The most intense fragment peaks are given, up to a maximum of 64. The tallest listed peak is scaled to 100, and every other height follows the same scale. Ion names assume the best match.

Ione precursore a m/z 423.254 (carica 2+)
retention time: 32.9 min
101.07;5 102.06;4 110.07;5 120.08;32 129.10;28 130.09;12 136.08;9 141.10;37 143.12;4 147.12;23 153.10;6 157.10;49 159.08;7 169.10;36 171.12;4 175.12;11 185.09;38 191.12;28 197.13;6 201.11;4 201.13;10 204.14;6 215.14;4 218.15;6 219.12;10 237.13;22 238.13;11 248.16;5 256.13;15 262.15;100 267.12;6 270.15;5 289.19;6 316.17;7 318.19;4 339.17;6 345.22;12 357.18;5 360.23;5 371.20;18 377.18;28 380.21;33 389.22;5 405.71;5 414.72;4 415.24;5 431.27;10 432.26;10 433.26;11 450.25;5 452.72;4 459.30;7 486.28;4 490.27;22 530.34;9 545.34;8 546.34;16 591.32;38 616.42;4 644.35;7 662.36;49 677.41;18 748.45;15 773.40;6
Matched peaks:
| m/z | ion |
|---|---|
| 147.12 | y1 |
| 218.15 | y2 |
| 289.19 | y3 |
| 360.23 | y4 |
| 431.27 | y5 |
| 530.34 | y6 |
| 677.41 | y7 |
| 748.45 | y8 |
| 169.10 | b2 |
| 316.17 | b3 |
| 415.24 | b4 |
| 486.28 | b5 |
| 129.10 | y1-H2O |
| 130.09 | y1-NH3 |
| 201.13 | y2-NH3 |
| 141.10 | a2 |
| 318.19 | int AFV |
| 389.22 | int AFVA |
| 120.08 | F immonium |
Proposed sequence: PAFVAAAAK
Confidence: 0.99
Cleavages seen: 8 of 8
Protein's organism: Carnobacterium divergens
Measured neutral mass: 844.493 Da

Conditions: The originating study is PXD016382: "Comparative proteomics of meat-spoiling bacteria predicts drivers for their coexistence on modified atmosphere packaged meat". Sample conditions: material: bacterial cells; medium: meat simulation medium; time: exponential growth phase. Enzymatic digestion was performed using trypsin. Acquisition details: instrument Q Exactive HF-X, fragmentation HCD.